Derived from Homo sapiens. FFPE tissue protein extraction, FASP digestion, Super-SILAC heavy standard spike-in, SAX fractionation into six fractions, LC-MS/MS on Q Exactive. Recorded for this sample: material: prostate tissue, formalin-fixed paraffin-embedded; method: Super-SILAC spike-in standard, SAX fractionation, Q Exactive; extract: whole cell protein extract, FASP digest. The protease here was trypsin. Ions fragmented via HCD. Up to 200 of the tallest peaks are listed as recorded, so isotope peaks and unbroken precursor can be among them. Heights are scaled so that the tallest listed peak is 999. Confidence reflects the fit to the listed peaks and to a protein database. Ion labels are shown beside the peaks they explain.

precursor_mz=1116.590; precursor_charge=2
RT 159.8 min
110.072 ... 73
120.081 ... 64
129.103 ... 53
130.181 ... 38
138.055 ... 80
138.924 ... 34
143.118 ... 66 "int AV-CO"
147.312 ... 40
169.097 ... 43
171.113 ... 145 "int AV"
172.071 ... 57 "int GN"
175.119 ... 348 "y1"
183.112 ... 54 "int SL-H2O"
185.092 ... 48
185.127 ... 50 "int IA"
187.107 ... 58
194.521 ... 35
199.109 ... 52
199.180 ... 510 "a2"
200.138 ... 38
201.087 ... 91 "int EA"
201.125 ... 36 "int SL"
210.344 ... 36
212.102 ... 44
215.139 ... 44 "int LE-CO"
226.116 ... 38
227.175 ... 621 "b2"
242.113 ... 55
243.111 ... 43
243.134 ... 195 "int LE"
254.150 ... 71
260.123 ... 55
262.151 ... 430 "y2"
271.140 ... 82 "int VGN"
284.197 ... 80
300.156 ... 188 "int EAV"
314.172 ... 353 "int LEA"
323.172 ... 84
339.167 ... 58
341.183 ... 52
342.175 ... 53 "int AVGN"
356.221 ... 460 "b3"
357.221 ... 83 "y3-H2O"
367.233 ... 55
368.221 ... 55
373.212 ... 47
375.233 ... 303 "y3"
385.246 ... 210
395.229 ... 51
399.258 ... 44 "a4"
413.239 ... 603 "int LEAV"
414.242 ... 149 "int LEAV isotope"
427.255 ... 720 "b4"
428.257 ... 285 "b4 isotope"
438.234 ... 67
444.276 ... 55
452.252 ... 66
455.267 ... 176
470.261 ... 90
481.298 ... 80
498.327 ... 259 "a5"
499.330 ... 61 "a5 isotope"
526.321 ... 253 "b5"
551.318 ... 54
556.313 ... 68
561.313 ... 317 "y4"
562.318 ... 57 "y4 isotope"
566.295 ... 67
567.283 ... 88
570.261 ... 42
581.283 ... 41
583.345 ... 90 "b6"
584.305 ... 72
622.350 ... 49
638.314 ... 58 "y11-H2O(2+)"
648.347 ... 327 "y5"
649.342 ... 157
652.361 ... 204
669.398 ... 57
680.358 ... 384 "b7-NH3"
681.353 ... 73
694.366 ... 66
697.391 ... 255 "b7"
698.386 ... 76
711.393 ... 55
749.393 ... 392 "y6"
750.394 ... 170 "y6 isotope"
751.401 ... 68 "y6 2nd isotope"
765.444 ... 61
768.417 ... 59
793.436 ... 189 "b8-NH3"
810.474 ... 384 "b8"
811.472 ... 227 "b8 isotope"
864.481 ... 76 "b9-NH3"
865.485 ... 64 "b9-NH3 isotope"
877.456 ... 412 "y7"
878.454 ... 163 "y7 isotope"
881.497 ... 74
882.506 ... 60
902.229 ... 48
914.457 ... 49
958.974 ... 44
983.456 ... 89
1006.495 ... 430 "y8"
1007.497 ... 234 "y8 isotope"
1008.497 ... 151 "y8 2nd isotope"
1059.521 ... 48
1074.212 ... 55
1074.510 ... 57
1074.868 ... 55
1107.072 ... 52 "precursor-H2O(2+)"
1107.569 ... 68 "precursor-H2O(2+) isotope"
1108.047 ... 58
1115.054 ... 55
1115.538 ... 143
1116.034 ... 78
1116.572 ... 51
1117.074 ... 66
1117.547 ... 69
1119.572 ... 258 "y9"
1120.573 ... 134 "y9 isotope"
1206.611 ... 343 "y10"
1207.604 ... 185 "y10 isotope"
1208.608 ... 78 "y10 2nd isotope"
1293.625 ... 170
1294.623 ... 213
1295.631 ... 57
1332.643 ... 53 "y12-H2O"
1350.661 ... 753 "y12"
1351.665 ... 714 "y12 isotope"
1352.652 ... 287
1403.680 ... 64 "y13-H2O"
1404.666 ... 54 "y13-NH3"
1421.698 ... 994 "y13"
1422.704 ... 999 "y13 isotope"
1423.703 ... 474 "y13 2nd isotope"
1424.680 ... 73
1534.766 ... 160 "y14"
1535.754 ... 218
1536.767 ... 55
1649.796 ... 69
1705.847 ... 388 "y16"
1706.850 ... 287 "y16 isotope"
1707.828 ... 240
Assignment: ILEAVGNIAGSSLEQTSWLSR picked at isotope +1 (probable)
Formula: C97H159N27O33; Explained intensity: 74%; Cleavages seen: 18 of 20; Source protein: Protein DOP1B (DOP1B, Q9Y3R5); Neutral mass: 2231.165 Da (M+1 peak)